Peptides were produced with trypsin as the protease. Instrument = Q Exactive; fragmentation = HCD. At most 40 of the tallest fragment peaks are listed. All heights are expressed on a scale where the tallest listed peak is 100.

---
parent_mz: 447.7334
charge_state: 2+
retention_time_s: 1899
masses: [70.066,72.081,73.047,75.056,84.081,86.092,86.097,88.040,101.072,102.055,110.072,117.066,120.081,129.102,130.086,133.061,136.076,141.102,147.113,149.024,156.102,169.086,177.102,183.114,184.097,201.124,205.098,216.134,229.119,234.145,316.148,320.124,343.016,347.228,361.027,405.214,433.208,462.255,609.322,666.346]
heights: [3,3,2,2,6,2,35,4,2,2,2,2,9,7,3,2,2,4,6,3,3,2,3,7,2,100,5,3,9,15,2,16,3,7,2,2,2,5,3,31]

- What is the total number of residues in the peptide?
  Peptide length = 8 residues.

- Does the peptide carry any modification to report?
  The answer is no.

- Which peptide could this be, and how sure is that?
  DLGFDLSK
Match confidence: 0.99
Runners-up: n/a

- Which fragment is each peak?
  - 147.11: y1
- 234.15: y2
- 347.23: y3
- 462.26: y4
- 609.32: y5
- 666.35: y6
- 229.12: b2
- 433.21: b4
- 129.10: y1-H2O
- 130.09: y1-NH3
- 216.13: y2-H2O
- 88.04: a1
- 201.12: a2
- 405.21: a4
- 177.10: int(GF-CO)
- 205.10: int(GF)
- 316.15: int(DLS)
- 320.12: int(GFD)
- 84.08: imm(K-NH3)
- 86.10: imm(L/I)
- 120.08: imm(F)